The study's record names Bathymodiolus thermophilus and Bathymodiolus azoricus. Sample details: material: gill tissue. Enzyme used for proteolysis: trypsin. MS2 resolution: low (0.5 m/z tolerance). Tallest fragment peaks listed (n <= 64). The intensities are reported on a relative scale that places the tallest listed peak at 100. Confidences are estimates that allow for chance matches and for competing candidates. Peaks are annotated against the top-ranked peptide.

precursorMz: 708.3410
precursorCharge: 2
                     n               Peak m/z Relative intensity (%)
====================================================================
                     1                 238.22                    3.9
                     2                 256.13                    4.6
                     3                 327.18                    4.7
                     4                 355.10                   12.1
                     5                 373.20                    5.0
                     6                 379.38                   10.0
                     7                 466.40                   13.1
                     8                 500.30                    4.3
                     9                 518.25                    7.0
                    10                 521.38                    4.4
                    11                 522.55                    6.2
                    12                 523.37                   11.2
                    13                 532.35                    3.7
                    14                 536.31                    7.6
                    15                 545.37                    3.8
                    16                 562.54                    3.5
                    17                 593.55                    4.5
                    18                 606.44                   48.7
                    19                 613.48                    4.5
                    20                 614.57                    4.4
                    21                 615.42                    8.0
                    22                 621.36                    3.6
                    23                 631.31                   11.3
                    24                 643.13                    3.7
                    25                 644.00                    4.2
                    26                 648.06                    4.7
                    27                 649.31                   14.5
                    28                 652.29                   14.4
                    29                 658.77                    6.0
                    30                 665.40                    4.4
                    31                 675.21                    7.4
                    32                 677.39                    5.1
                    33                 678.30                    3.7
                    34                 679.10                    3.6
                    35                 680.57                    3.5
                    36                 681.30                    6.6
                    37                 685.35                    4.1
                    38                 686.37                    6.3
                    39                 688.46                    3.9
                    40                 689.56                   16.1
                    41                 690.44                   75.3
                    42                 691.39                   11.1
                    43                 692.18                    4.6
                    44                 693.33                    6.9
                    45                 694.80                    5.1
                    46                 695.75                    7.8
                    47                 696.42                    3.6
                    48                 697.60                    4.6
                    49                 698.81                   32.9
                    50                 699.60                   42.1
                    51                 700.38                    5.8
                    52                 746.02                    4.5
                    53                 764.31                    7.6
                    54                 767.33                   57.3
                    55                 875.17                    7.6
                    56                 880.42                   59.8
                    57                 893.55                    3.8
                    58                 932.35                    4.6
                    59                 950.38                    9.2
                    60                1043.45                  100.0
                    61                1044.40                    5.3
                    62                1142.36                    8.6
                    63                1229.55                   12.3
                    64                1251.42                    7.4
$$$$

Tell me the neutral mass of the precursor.
The value is 1414.667 Da, the product of (m/z − 1.00728) and 2.

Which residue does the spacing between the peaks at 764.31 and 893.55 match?
Gap: 129.24 | Match: glutamate (E) | Residue mass: 129.04

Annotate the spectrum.
y3: 379.38
y4: 466.40
y5: 523.37
y6: 652.29
y7: 767.33
y8: 880.42
y9: 1043.45
y10: 1142.36
y11: 1229.55
y11^2: 615.42
y12^2: 658.77
b4: 373.20
b5: 536.31
b6: 649.31
b7: 764.31
b8: 893.55
b9: 950.38
y11-H2O^2: 606.44
b3-H2O: 256.13
b4-H2O: 355.10
b5-H2O: 518.25
b6-H2O: 631.31
b9-H2O: 932.35
b12-H2O: 1251.42
a6: 621.36
precursor-H2O^2: 699.60
y9 iso1: 1044.40

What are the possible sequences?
{"VSSVYIDEGSTMK": "99%"}

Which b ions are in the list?
b4, b5, b6, b7, b8 and b9.

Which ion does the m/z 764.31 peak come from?
The peak at m/z 764.31 is b7: the first 7 residues (VSSVYID), charge 1+.

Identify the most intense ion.
That peak, m/z 1043.45, is y9: the last 9 residues (YIDEGSTMK), charge 1+.

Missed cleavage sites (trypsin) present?
No missed cleavages.